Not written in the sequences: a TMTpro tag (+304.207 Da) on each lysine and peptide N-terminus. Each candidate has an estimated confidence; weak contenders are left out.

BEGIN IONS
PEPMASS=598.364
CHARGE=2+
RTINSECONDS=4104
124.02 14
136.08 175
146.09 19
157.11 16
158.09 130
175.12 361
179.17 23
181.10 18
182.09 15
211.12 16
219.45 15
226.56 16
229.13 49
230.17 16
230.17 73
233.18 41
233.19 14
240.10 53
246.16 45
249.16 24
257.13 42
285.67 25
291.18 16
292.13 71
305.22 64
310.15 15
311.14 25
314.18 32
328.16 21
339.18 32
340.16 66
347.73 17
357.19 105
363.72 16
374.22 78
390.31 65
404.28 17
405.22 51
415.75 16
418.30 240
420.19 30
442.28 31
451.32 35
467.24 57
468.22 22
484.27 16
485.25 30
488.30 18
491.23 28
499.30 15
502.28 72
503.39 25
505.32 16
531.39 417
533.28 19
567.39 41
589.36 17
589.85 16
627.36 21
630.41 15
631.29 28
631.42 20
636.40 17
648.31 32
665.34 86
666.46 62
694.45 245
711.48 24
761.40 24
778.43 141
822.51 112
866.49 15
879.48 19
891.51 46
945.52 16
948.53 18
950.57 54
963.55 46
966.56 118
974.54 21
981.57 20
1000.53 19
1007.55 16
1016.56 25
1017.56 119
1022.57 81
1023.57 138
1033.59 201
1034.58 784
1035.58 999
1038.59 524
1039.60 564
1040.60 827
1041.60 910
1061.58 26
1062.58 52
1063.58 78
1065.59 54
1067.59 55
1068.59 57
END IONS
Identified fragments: y1 (175.12), y2 (246.16), y3 (374.22), y4 (502.28), y5 (665.34), y6 (778.43), b1 (418.30), b2 (531.39), b3 (694.45), b4 (822.51), b5 (950.57), y1-H2O (157.11), y1-NH3 (158.09), y2-NH3 (229.13), y3-NH3 (357.19), y4-H2O (484.27), y4-NH3 (485.25), y5-NH3 (648.31), y6-NH3 (761.40), a1 (390.31), a2 (503.39), a3 (666.46), precursor-H2O 2+ (589.36), precursor-NH3 2+ (589.85), internal-QQA (328.16), internal-LYQ (405.22), internal-YQQ (420.19), internal-YQQA (491.23), internal-LYQQ (533.28), immonium Y (136.08), cleaved tag (305.22)
First choice: LLYQQAR (99%)
PTMs: only the fixed ones
Bond coverage: 6 of 6
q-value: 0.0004
Protein: Ryanodine receptor 2 (Ryr2, E9Q401)
Location: 3723-3729
Precursor neutral mass: 1194.713 Da
Order not fixed by the main ion series: none

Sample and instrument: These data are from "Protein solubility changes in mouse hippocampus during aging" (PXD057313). Species of origin: Mus musculus. Hippocampal tissue fractions run on short gels, in-gel trypsin digestion, TMT18-plex labelling, pooled, basic pH RP fractionation, nano C18 90 min gradient LC-MS/MS on Orbitrap Exploris 480, data-dependent HCD. Sample conditions: run type: fraction series; material: hippocampus; fraction: 7. Cleavage enzyme: trypsin. The mass spectrometer used was Orbitrap Exploris 480, with HCD as the fragmentation method.